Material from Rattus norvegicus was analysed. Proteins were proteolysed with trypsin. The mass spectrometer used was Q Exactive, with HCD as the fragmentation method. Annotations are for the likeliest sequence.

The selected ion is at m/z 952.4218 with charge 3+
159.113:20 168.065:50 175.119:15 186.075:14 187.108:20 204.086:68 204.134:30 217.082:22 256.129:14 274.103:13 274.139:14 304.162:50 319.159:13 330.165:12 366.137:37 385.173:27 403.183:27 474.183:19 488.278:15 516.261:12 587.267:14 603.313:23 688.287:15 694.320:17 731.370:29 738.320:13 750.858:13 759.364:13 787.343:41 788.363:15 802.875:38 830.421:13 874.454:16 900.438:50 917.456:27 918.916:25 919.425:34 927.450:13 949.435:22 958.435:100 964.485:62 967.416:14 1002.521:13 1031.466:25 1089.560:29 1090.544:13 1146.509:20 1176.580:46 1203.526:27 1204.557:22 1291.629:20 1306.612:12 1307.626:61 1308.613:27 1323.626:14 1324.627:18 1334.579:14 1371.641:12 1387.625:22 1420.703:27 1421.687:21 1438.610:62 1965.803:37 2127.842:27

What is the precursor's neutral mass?
First m/z − 1.00728, then × 3: 2854.244 Da.

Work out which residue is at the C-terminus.
K = lysine.

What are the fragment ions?
159.113 [y3++] | 187.108 [y2-NH3+] | 204.134 [y2+] | 385.173 [b7-H2O++] | 488.278 [y5+] | 688.287 [b6+] | 731.370 [y7+] | 759.364 [a7+] | 787.343 [b7+] | 830.421 [y8+] | 900.438 [b8+] | 917.456 [y9+] | 1031.466 [b9+] | 1089.560 [y11+] | 1146.509 [b10+] | 1203.526 [b11+] | 1204.557 [y12+] | 1291.629 [y13+] | 1334.579 [b12+]

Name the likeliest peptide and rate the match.
RTDEDAVLMDGMTESDTASVNENGLGK (confidence 90%)

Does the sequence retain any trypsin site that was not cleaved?
Cleavage was missed after R1, for a total of 1.

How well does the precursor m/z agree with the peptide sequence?
The m/z should be 952.4272 in theory, so the error is -5.6 ppm.

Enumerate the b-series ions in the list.
b6, b7, b8, b9, b10, b11 and b12.